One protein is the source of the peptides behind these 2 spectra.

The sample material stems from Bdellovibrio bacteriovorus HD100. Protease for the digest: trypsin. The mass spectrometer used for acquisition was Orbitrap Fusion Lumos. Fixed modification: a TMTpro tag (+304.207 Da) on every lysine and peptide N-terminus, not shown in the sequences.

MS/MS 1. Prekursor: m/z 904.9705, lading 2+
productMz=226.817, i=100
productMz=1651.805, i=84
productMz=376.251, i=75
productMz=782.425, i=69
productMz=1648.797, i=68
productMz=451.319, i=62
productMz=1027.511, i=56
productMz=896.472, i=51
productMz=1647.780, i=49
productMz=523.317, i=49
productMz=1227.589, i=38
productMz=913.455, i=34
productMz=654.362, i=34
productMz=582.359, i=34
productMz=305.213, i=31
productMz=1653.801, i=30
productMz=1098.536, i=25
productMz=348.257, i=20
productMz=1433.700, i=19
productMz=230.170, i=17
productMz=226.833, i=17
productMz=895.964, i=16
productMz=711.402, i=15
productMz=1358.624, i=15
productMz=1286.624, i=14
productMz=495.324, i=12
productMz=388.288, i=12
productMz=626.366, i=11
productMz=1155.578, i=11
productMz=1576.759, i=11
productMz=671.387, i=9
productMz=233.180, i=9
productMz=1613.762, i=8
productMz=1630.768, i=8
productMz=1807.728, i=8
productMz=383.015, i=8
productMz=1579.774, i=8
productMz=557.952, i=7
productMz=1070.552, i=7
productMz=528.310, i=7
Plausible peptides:
1) AFMQMNAEMK: secure
Peaks accounted for:
376.251 b1
782.425 b4
451.319 y1
1027.511 b6
896.472 y5
523.317 b2
1227.589 b8
913.455 b5
654.362 b3
582.359 y2
305.213 whole tag
1098.536 b7
348.257 a1
1433.700 y9
895.964 p-H2O²⁺
711.402 y3
1358.624 b9
1286.624 y8
495.324 a2
626.366 a3
1155.578 y7

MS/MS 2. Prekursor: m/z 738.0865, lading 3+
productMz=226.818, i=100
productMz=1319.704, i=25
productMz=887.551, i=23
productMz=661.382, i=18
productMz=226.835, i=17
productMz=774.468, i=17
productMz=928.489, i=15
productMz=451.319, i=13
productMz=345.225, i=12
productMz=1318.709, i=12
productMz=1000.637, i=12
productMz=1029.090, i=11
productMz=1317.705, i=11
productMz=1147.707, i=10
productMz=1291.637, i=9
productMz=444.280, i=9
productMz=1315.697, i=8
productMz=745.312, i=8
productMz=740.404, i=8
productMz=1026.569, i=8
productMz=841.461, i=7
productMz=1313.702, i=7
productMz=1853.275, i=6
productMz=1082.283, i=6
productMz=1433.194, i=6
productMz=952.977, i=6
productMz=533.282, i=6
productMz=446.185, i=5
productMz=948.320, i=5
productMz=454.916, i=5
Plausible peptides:
1) LQDLLLFHSTSSDK: secure
Peaks accounted for:
887.551 b5
661.382 b3
774.468 b4
928.489 y6
451.319 y1
1000.637 b6
1147.707 b7
740.404 y4
841.461 y5
533.282 y7²⁺

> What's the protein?
Chaperone protein HtpG (htpG, P61184).

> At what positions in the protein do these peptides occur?
AFMQMNAEMK (103-112), LQDLLLFHSTSSDK (390-403).

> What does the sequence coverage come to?
Coverage 4% (24/625 residues).